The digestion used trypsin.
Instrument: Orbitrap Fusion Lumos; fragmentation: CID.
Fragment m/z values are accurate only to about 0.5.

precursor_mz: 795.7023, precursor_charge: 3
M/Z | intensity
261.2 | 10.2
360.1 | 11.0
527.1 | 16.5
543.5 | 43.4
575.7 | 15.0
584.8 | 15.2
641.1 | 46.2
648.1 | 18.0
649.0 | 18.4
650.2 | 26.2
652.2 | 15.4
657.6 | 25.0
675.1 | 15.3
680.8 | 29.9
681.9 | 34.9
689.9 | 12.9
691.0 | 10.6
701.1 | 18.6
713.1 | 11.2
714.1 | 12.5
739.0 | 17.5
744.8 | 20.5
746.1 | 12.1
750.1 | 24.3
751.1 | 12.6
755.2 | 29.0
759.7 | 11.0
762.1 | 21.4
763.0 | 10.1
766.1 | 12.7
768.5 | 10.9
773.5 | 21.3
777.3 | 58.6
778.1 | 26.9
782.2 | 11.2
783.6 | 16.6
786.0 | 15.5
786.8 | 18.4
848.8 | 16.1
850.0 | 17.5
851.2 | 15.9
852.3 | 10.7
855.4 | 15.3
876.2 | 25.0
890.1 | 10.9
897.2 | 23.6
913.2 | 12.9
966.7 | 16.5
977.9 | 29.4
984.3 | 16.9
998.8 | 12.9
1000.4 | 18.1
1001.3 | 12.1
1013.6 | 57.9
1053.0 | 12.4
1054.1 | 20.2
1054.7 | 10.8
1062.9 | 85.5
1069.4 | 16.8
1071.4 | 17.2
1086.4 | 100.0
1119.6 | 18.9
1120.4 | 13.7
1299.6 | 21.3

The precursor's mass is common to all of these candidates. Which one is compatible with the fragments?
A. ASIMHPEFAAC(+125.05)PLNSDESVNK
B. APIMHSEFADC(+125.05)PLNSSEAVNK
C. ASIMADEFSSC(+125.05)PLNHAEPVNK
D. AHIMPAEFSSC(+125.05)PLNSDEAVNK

Answer: D

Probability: 0.99
Marked peaks:
  360.1 y(3)
  527.1 b(10)-H2O++
  543.5 y(10)++
  641.1 b(11)-H2O++
  650.2 b(11)++
  657.6 y(11)++
  675.1 y(6)
  689.9 b(12)-H2O++
  701.1 y(12)++
  744.8 y(13)++
  750.1 b(7)
  751.1 b(7) isotope
  755.2 b(13)++
  762.1 y(7)
  763.0 y(7) isotope
  876.2 y(8)
  897.2 b(8)
  913.2 b(16)++
  966.7 y(17)++
  977.9 b(17)++
  984.3 b(9)
  1013.6 b(18)++
  1062.9 b(19)++
  1069.4 y(10)-NH3
  1071.4 b(10)
  1086.4 y(10)